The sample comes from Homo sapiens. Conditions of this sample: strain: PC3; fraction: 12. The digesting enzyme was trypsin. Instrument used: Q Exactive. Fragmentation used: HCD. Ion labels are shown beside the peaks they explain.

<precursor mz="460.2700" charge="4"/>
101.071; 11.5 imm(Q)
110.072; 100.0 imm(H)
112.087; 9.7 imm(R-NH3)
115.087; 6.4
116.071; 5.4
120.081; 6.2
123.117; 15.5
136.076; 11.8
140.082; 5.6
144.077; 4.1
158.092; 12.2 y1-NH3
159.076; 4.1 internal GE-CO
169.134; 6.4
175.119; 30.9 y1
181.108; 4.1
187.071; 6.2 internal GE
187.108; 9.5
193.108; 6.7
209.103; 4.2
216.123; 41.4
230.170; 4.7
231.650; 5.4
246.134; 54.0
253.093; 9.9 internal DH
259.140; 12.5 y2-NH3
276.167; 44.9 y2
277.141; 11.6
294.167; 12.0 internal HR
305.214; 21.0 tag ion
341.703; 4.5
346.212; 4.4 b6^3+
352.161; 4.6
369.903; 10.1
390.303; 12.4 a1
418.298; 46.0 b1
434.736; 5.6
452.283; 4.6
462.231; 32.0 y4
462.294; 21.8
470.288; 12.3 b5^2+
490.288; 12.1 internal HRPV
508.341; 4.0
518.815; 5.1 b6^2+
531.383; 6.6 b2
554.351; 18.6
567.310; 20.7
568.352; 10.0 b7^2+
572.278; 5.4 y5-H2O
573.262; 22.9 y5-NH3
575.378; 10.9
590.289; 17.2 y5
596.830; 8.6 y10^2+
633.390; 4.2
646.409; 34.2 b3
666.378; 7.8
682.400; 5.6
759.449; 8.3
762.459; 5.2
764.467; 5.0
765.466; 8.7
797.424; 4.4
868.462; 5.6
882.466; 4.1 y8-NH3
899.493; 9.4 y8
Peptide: [+304.2071]-LLDHRPVIQGETR (firm)
Calculated monoisotopic mass: 1837.0495 Da
Precursor error: +0.8 ppm
Explained intensity: 59%
Bond coverage: 10 of 12
Protein match: Biogenesis of lysosome-related organelles complex 1 subunit 5 (BLOC1S5, Q8TDH9)
Location: 46-58
Stretches of unproven order: H4-R5, G10-E11